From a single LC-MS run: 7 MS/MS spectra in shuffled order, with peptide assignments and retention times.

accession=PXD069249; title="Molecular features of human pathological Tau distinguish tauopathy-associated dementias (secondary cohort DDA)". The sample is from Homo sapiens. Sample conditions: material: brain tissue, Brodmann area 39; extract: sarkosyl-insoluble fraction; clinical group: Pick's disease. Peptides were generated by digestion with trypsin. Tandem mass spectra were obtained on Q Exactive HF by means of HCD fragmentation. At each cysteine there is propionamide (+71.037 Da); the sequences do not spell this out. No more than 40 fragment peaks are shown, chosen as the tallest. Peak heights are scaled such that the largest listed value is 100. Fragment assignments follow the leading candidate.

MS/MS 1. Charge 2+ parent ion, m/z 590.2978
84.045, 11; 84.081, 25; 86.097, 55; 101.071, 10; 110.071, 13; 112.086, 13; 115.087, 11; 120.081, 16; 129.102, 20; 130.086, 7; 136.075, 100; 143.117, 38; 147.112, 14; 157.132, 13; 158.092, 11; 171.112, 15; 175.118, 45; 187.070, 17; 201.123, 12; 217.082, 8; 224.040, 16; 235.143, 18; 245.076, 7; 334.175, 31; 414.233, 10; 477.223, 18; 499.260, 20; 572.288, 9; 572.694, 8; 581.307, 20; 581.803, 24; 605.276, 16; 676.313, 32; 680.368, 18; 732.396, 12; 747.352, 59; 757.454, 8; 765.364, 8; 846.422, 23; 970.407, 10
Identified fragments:
| m/z | ion |
|---|---|
| 175.118 | y(1)+ +R |
| 477.223 | y(4)+ +GAC |
| 605.276 | y(5)+ +Q |
| 676.313 | y(6)+ +A |
| 747.352 | y(7)+ +A |
| 846.422 | y(8)+ +V |
| 171.112 | b(2)+ +GL |
| 334.175 | b(3)+ +Y |
| 158.092 | y(1)-NH3+ |
| 143.117 | a(2)+ |
| 84.045 | immonium Q-NH3 |
| 86.097 | immonium L/I |
| 101.071 | immonium Q |
| 112.086 | immonium R-NH3 |
| 136.075 | immonium Y |
Call: GLYVAAQGACR (confidence 0.90)
RT (min): 25.0

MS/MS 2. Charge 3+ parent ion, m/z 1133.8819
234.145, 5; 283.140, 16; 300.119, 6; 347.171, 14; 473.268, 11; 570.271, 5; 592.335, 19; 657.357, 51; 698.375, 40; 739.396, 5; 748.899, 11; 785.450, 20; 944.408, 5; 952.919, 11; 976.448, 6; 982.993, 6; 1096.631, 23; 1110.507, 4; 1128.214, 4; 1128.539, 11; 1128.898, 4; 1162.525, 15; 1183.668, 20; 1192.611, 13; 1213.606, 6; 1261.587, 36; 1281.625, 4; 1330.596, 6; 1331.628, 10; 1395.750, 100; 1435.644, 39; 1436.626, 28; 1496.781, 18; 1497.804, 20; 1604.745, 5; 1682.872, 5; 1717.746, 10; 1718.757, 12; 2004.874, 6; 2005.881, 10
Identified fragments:
| m/z | ion |
|---|---|
| 234.145 | y(2)+ +SK |
| 473.268 | y(5)+ +PAA |
| 657.357 | y(7)+ +PS |
| 785.450 | y(8)+ +K |
| 1096.631 | y(11)+ +PTI |
| 1183.668 | y(12)+ +S |
| 592.335 | y(12)++ |
| 1395.750 | y(14)+ +PD |
| 698.375 | y(14)++ |
| 1496.781 | y(15)+ +T |
| 748.899 | y(15)++ |
| 1682.872 | y(16)+ +W |
| 982.993 | y(19)++ +PAN |
| 1331.628 | y(25)++ |
| 347.171 | b(3)+ +AFQ |
| 976.448 | b(8)+ |
| 1162.525 | b(10)+ +GE |
| 1261.587 | b(11)+ +V |
| 1435.644 | b(12)+ +C |
| 1717.746 | b(15)+ +PAN |
| 2004.874 | b(17)+ +WT |
| 1128.214 | precursor-NH3+++ |
| 283.140 | internal-PAN |
| 300.119 | internal-PDS |
| 1128.539 | precursor-NH3+++ iso1 |
| 1718.757 | b(15)+ iso1 |
| 2005.881 | b(17)+ iso1 |
Call: AFQYVETHGEVCPANWTPDSPTIKPSPAASK (confidence 0.99)
RT (min): 61.9

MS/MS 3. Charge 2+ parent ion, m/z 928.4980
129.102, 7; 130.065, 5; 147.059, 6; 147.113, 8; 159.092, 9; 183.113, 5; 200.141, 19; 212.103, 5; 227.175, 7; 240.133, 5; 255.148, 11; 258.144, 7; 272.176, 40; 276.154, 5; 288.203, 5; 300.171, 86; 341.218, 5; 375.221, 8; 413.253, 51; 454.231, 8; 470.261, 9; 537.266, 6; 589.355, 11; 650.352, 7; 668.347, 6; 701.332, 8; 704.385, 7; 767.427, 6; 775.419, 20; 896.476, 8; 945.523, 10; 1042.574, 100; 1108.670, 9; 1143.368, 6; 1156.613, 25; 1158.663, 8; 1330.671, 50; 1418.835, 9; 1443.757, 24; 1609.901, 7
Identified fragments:
| m/z | ion |
|---|---|
| 147.113 | y(1)+ +K |
| 276.154 | y(2)+ +E |
| 375.221 | y(3)+ +V |
| 589.355 | y(5)+ +TI |
| 704.385 | y(6)+ +D |
| 775.419 | y(7)+ +A |
| 945.523 | y(9)+ +GL |
| 1042.574 | y(10)+ +P |
| 1156.613 | y(11)+ +N |
| 1330.671 | y(12)+ +C |
| 1443.757 | y(13)+ +L |
| 300.171 | b(2)+ +WL |
| 413.253 | b(3)+ +L |
| 129.102 | y(1)-H2O+ |
| 258.144 | y(2)-H2O+ |
| 272.176 | a(2)+ |
| 212.103 | internal-NP |
| 227.175 | internal-LL |
| 454.231 | internal-PGLAD |
| 159.092 | immonium W |
Call: WLLLCNPGLADTIVEK (confidence 0.90)
RT (min): 98.8

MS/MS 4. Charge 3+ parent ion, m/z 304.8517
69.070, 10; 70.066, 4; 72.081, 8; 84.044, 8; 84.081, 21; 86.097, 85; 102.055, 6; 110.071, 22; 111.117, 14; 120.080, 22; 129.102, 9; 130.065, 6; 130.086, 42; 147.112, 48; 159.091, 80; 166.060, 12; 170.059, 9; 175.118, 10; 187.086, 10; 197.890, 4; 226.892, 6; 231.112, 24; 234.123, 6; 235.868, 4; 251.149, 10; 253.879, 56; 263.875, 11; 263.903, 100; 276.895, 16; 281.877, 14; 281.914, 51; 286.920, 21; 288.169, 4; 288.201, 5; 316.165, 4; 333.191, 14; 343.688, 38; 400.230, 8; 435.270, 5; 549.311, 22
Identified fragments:
| m/z | ion |
|---|---|
| 175.118 | y(1)+ +R |
| 288.201 | y(2)+ +I |
| 435.270 | y(3)+ +F |
| 549.311 | y(4)+ +N |
| 343.688 | y(5)++ +H |
| 400.230 | y(6)++ +I |
| 86.097 | immonium L/I |
| 110.071 | immonium H |
| 120.080 | immonium F |
Call: IIHNFIR (confidence 0.99)
RT (min): 24.7

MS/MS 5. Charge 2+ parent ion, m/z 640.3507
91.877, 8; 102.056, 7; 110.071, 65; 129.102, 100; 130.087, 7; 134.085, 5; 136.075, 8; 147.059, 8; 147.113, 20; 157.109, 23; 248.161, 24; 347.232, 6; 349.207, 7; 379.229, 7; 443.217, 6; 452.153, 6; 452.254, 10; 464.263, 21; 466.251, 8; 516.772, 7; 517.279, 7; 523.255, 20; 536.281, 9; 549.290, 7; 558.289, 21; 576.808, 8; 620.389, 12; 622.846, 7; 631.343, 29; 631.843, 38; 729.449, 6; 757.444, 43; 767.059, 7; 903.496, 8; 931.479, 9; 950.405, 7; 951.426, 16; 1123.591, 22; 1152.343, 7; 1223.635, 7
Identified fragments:
| m/z | ion |
|---|---|
| 147.113 | y(1)+ +K |
| 248.161 | y(2)+ +T |
| 349.207 | y(3)+ +T |
| 523.255 | y(4)+ +C |
| 1123.591 | y(10)+ |
| 620.389 | b(6)+ |
| 757.444 | b(7)+ +H |
| 379.229 | b(7)++ |
| 931.479 | b(8)+ +C |
| 466.251 | b(8)++ |
| 516.772 | b(9)++ +T |
| 129.102 | y(1)-H2O+ |
| 130.087 | y(1)-NH3+ |
| 558.289 | b(10)-H2O++ |
| 729.449 | a(7)+ |
| 903.496 | a(8)+ |
| 631.343 | precursor-H2O++ |
| 631.843 | precursor-NH3++ |
| 110.071 | immonium H |
Call: RPPGVLHCTTK (confidence 0.99)
RT (min): 8.3

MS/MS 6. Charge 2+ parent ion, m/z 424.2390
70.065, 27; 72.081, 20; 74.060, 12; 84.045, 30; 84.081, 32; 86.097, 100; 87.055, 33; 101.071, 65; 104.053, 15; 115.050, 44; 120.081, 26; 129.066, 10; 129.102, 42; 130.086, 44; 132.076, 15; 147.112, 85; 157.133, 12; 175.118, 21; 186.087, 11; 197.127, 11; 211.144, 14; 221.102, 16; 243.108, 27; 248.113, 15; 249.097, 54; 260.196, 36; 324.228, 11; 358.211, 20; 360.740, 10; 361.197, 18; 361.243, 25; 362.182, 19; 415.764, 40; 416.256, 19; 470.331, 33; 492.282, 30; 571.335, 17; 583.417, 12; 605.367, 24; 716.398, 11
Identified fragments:
| m/z | ion |
|---|---|
| 147.112 | y(1)+ +K |
| 260.196 | y(2)+ +L |
| 361.243 | y(3)+ +T |
| 492.282 | y(4)+ +M |
| 605.367 | y(5)+ +I |
| 115.050 | b(2)+ +GG |
| 243.108 | b(3)+ +Q |
| 129.102 | y(1)-H2O+ |
| 130.086 | y(1)-NH3+ |
| 716.398 | y(6)-NH3+ |
| 358.211 | y(6)-H2O++ |
| 87.055 | a(2)+ |
| 186.087 | internal-GQ |
| 74.060 | immonium T |
| 84.045 | immonium Q-NH3 |
| 84.081 | immonium K-NH3 |
| 86.097 | immonium L/I |
| 101.071 | immonium Q |
| 104.053 | immonium M |
Call: GGQIMTLK (confidence 0.99)
RT (min): 24.8

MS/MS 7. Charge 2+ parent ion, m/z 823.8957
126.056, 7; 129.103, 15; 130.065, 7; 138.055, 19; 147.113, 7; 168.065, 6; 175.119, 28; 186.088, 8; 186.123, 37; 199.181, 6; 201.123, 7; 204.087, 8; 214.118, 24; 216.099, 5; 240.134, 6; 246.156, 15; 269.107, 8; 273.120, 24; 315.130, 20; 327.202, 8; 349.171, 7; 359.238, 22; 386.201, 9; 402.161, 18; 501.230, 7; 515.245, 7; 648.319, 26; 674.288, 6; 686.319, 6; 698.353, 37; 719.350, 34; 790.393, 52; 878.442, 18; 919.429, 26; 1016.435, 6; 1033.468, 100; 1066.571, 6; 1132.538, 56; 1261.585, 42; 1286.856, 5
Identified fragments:
| m/z | ion |
|---|---|
| 175.119 | y(1)+ +R |
| 246.156 | y(2)+ +A |
| 359.238 | y(3)+ +I |
| 719.350 | y(6)+ +ACD |
| 790.393 | y(7)+ +A |
| 919.429 | y(8)+ +E |
| 1033.468 | y(9)+ +N |
| 1132.538 | y(10)+ +V |
| 1261.585 | y(11)+ +E |
| 201.123 | b(2)+ +IS |
| 386.201 | b(4)+ +GQ |
| 515.245 | b(5)+ +E |
| 1016.435 | y(9)-NH3+ |
| 686.319 | y(12)-H2O++ |
| 240.134 | b(3)-H2O+ |
| 186.088 | internal-GQ |
| 186.123 | internal-VN-CO |
| 214.118 | internal-VN |
| 273.120 | internal-SGQ |
| 315.130 | internal-GQE |
| 402.161 | internal-SGQE |
Call: ISGQEVNEAACDIAR (confidence 0.99)
RT (min): 43.9